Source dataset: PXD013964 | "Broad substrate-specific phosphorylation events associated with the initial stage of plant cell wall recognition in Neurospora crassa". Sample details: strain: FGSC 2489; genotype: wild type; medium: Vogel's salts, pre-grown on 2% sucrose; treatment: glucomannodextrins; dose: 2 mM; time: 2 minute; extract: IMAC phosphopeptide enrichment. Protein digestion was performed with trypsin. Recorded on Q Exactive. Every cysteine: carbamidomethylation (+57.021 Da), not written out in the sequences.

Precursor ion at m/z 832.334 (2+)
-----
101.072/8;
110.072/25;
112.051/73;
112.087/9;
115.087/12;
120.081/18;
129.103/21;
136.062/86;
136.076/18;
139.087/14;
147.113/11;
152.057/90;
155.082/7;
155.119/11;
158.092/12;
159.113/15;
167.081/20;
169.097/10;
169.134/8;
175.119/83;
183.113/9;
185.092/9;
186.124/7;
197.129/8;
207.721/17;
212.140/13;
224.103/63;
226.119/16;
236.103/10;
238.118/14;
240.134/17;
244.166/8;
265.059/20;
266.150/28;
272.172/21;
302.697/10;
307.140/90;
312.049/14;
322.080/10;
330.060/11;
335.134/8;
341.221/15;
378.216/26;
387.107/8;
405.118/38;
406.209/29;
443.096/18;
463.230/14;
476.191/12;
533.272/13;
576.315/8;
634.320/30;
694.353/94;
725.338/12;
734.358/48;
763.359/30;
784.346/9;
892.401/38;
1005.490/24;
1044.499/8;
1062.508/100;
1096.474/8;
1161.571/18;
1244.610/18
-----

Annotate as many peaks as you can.
1062.508 = y10 | 175.119 = y1 | 224.103 = b3-H3PO4 | 405.118 = b4-H3PO4 | 892.401 = y8 | 763.359 = y7 | 634.320 = y6 | 1005.490 = y9 | 167.081 = b2-H3PO4 | 265.059 = b2 | 1161.571 = y11 | 1244.610 = y12-H3PO4 | 533.272 = y5 | 158.092 = y1-NH3 | 322.080 = b3 | 112.087 = immonium R-NH3 | 1044.499 = y10-H2O

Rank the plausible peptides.
S[+79.9663]PGT[+79.9663]VGLEETGSVDR
Match confidence: firm, 99%
Lower-ranked matches: none

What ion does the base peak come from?
The identity of the m/z 1062.508 peak is y10: the last 10 residues (GLEETGSVDR), charge 1+.

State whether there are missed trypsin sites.
Missed cleavages: none.

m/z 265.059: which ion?
The annotation at m/z 265.059 is b2, which stands for the first 2 residues (SP), charge 1+.